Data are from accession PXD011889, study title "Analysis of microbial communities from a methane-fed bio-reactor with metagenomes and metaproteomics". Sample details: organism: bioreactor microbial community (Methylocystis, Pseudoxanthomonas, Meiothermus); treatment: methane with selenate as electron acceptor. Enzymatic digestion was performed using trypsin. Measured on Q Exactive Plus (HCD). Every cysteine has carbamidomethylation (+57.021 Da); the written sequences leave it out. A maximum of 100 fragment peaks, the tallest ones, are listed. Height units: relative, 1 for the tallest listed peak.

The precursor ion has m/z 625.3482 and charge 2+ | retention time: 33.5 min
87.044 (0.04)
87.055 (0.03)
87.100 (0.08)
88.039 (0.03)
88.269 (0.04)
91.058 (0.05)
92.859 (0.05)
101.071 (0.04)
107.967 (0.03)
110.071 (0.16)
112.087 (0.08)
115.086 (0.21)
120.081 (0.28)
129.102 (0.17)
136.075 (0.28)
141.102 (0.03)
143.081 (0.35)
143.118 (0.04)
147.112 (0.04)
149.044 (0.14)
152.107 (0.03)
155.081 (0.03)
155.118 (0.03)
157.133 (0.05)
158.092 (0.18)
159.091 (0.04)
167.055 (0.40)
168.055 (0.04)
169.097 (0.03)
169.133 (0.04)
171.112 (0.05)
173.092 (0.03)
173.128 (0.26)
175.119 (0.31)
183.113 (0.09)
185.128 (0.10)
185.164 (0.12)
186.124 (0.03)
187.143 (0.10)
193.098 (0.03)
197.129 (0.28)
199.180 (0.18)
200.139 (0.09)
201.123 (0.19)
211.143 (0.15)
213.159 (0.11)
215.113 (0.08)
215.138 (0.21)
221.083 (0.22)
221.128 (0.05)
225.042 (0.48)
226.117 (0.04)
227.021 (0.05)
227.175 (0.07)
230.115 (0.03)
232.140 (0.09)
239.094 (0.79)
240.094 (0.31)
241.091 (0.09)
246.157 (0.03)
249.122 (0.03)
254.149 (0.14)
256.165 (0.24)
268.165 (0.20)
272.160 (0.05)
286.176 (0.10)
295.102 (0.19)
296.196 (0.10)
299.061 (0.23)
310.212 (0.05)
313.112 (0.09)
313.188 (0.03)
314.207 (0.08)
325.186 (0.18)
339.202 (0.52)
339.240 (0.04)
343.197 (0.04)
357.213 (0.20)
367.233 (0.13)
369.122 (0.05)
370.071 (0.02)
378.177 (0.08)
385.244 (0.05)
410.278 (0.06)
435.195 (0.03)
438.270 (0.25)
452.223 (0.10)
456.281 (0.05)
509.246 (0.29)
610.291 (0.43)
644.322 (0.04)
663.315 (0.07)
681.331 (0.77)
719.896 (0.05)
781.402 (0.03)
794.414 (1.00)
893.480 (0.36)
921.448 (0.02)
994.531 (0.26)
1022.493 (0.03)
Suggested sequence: AALTVLATGGYGR
Assignment confidence: 99%
Could also be: none in contention
Mods: none | Formula: C55H92N16O17 | Monoisotopic mass: 1248.6826 Da | Precursor mass error: -0.6 ppm | Bond coverage: 10 of 12 | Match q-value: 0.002 | Measured neutral mass: 1248.682 Da | Order not shown by the fragments: G10-Y11
Fragment annotation:
112.09,immonium R-NH3
115.09,a2
136.08,immonium Y
143.08,b2
155.08,internal-AT-H2O
157.13,internal-AL-CO
158.09,y1-NH3
173.09,internal-AT
173.13,internal-TV-CO
175.12,y1
183.11,internal-TV-H2O
185.13,internal-AL
185.16,internal-VL-CO
187.14,internal-LT-CO
197.13,internal-LT-H2O
201.12,internal-TV
213.16,internal-VL
215.11,y2-NH3
215.14,internal-LT
230.12,internal-ATG
232.14,y2
256.17,b3
268.17,internal-ALT-H2O
286.18,internal-ALT
296.20,internal-LTV-H2O
314.21,internal-LTV
339.20,b4-H2O
343.20,internal-LATG
357.21,b4
378.18,y3-NH3
385.24,internal-ALTV
435.20,y4-NH3
438.27,b5-H2O
452.22,y4
456.28,b5
509.25,y5
610.29,y6
663.32,y7-H2O
681.33,y7
794.41,y8
893.48,y9
994.53,y10